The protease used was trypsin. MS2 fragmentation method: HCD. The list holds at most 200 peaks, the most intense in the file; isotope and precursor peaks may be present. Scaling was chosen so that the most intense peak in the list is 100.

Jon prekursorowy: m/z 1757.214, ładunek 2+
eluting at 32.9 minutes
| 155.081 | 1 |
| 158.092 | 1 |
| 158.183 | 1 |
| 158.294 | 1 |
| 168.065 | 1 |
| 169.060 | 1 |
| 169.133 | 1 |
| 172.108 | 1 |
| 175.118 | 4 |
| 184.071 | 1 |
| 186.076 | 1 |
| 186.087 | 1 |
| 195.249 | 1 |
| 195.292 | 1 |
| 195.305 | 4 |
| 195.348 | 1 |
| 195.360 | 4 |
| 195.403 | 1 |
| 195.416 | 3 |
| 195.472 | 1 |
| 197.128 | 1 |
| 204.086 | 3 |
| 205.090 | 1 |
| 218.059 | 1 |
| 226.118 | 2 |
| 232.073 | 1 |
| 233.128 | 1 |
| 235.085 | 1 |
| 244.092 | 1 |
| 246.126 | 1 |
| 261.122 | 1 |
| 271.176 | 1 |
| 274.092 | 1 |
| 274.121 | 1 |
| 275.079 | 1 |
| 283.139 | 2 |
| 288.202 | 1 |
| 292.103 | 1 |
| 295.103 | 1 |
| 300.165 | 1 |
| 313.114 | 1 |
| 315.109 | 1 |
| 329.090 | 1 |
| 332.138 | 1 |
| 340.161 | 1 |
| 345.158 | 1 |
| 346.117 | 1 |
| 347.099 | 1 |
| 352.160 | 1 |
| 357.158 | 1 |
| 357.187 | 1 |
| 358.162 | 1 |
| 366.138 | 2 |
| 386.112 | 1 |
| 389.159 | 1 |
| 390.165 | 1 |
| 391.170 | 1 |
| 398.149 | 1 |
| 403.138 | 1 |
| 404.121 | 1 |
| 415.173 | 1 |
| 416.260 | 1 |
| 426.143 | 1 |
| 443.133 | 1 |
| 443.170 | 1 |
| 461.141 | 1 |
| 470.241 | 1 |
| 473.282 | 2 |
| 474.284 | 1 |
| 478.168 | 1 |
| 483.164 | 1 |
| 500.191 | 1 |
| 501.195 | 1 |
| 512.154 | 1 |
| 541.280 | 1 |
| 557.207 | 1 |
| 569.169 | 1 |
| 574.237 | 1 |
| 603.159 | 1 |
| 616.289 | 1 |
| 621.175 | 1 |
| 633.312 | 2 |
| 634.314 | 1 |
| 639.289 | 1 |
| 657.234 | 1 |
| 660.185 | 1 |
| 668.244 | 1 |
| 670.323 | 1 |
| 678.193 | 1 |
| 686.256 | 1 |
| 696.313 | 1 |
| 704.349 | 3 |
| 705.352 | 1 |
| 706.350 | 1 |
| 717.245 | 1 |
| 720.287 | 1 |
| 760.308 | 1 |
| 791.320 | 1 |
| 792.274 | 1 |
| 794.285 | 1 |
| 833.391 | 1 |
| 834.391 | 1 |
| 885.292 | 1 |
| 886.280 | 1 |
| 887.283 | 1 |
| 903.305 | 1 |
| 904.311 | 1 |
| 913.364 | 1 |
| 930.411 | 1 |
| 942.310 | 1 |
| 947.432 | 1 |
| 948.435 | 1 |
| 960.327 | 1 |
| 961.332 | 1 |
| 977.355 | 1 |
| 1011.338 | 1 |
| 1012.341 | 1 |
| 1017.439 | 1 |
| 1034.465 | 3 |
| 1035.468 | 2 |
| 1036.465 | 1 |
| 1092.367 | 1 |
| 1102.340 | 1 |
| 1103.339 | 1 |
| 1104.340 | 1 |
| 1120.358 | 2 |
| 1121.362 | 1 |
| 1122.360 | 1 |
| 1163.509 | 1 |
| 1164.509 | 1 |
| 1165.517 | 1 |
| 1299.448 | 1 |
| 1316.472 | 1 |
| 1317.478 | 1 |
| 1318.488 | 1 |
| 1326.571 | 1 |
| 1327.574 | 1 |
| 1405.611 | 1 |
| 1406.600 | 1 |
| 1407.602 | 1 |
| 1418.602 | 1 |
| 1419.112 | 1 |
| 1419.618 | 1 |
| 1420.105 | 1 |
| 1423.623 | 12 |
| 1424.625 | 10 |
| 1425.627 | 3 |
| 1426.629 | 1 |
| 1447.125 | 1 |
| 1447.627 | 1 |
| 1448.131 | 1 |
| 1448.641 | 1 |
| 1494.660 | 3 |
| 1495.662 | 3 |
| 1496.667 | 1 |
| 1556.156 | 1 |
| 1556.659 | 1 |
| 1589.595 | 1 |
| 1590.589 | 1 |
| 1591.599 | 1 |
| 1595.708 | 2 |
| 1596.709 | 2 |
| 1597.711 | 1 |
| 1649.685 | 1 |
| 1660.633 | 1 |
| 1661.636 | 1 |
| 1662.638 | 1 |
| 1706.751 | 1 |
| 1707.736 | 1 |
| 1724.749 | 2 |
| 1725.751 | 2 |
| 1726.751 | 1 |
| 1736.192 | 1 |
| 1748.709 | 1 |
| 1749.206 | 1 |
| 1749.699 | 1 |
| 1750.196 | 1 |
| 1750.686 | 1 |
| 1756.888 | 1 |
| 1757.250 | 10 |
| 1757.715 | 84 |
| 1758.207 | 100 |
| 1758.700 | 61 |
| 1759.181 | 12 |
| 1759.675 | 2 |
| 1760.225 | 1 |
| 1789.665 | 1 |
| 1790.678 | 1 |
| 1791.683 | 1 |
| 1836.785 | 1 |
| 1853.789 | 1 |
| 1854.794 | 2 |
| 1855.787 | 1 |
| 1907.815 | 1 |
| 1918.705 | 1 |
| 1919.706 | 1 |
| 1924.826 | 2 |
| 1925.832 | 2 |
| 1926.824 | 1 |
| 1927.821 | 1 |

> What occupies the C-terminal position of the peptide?
Arginine [R].

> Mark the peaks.
* 175.118 = y1
* 288.202 = y2
* 416.260 = y3
* 473.282 = y4
* 633.312 = y5
* 704.349 = y6
* 833.391 = y7
* 947.432 = y8
* 1034.465 = y9
* 1163.509 = y10
* 1326.571 = y11
* 1423.623 = y12
* 1494.660 = y13
* 1595.708 = y14
* 1724.749 = y15
* 1853.789 = y16
* 1924.826 = y17
* 1447.125 = y26(2+)
* 218.059 = b2
* 275.079 = b3
* 404.121 = b4
* 461.141 = b5
* 621.175 = b6
* 678.193 = b7
* 903.305 = b9
* 960.327 = b10
* 1120.358 = b11
* 1316.472 = b13
* 1589.595 = b15
* 1660.633 = b16
* 1789.665 = b17
* 1918.705 = b18
* 158.092 = y1-NH3
* 271.176 = y2-NH3
* 616.289 = y5-NH3
* 930.411 = y8-NH3
* 1017.439 = y9-NH3
* 1405.611 = y12-H2O
* 1406.600 = y12-NH3
* 1706.751 = y15-H2O
* 1707.736 = y15-NH3
* 1907.815 = y17-NH3
* 386.112 = b4-H2O
* 443.133 = b5-H2O
* 603.159 = b6-H2O
* 660.185 = b7-H2O
* 885.292 = b9-H2O
* 886.280 = b9-NH3
* 942.310 = b10-H2O
* 1102.340 = b11-H2O
* 1103.339 = b11-NH3
* 1299.448 = b13-NH3
* 1092.367 = a11
* 1748.709 = parent-NH3(2+)
* 155.081 = GP internal
* 169.133 = PV-CO internal
* 186.087 = QG internal
* 197.128 = PV internal
* 226.118 = PQ internal
* 232.073 = AC(+57.02) internal
* 233.128 = PY-CO internal
* 244.092 = NE internal
* 246.126 = C(+57.02)L-CO internal
* 261.122 = PY internal
* 274.121 = C(+57.02)L internal
* 283.139 = GPQ internal
* 315.109 = C(+57.02)GP internal
* 329.090 = C(+57.02)GE-H2O internal
* 340.161 = GPQG internal
* 345.158 = C(+57.02)LA internal
* 346.117 = QGC(+57.02) internal
* 347.099 = C(+57.02)GE internal
* 357.158 = C(+57.02)PV internal
* 390.165 = PYE internal
* 443.170 = C(+57.02)GPQ internal
* 470.241 = PVC(+57.02)L internal
* 541.280 = PVC(+57.02)LA internal
* 639.289 = PQGC(+57.02)PV internal
* 670.323 = PVC(+57.02)LAE internal
* 358.162 = C(+57.02)PV internal 13C
* 391.170 = PYE internal 13C
* 474.284 = y4 13C
* 634.314 = y5 13C
* 705.352 = y6 13C
* 706.350 = y6 13C2
* 834.391 = y7 13C
* 887.283 = b9-NH3 13C
* 904.311 = b9 13C
* 948.435 = y8 13C
* 961.332 = b10 13C
* 1035.468 = y9 13C
* 1036.465 = y9 13C2
* 1104.340 = b11-NH3 13C
* 1121.362 = b11 13C
* 1122.360 = b11 13C2
* 1164.509 = y10 13C
* 1165.517 = y10 13C2
* 1317.478 = b13 13C
* 1318.488 = b13 13C2
* 1327.574 = y11 13C
* 1407.602 = y12-NH3 13C
* 1424.625 = y12 13C
* 1425.627 = y12 13C2
* 1426.629 = y12 13C3
* 1447.627 = y26(2+) 13C
* 1448.131 = y26(2+) 13C2
* 1448.641 = y26(2+) 13C3
* 1495.662 = y13 13C
* 1496.667 = y13 13C2
* 1590.589 = b15 13C
* 1591.599 = b15 13C2
* 1596.709 = y14 13C
* 1597.711 = y14 13C2
* 1661.636 = b16 13C
* 1662.638 = b16 13C2
* 1725.751 = y15 13C
* 1726.751 = y15 13C2
* 1749.206 = parent-NH3(2+) 13C
* 1749.699 = parent-NH3(2+) 13C2
* 1750.196 = parent-NH3(2+) 13C3
* 1790.678 = b17 13C
* 1791.683 = b17 13C2
* 1854.794 = y16 13C
* 1855.787 = y16 13C2
* 1919.706 = b18 13C
* 1925.832 = y17 13C
* 1926.824 = y17 13C2
* 1927.821 = y17 13C3

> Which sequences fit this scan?
GC(+57.02)GEGC(+57.02)GPQGC(+57.02)PVC(+57.02)LAEETAPYESNEAC(+57.02)GQLR [99%]

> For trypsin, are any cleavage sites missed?
None present.

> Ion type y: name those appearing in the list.
y1, y2, y3, y4, y5, y6, y7, y8, y9, y10, y11, y12, y13, y14, y15, y16, y17 and y26.

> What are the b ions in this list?
b2, b3, b4, b5, b6, b7, b9, b10, b11, b13, b15, b16, b17 and b18.